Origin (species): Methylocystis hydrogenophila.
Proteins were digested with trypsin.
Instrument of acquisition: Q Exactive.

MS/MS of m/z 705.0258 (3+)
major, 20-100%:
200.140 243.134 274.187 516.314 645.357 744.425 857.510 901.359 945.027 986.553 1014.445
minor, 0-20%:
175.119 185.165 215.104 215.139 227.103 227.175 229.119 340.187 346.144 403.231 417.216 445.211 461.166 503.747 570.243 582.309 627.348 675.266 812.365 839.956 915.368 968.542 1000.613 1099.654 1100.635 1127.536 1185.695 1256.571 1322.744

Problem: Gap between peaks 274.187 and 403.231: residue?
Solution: Subtraction gives 129.044, which matches the residue mass of glutamate (E) (129.043).

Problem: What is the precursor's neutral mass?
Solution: Taking the proton mass 1.00728 off the m/z and then multiplying by 3 gives 2112.056 Da.

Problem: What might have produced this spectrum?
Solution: VDMVDDPELLELVELEVR, probability 0.99

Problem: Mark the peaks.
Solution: 744.425: y6+ | 645.357: y5+ | 986.553: y8+ | 857.510: y7+ | 516.314: y4+ | 1014.445: b9+ | 274.187: y2+ | 901.359: b8+ | 243.134: int EL | 175.119: y1+ | 215.104: b2+ | 346.144: b3+ | 403.231: y3+ | 1127.536: b10+ | 1256.571: b11+ | 675.266: b6+ | 227.103: int PE | 340.187: int PEL | 215.139: int EL-CO | 627.348: y5-H2O+ | 229.119: int VE | 968.542: y8-H2O+ | 417.216: a4+ | 445.211: b4+ | 227.175: int LL

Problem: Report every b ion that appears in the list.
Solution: b2, b3, b4, b6, b8, b9, b10 and b11.

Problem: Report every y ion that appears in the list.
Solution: y1, y2, y3, y4, y5, y6, y7 and y8.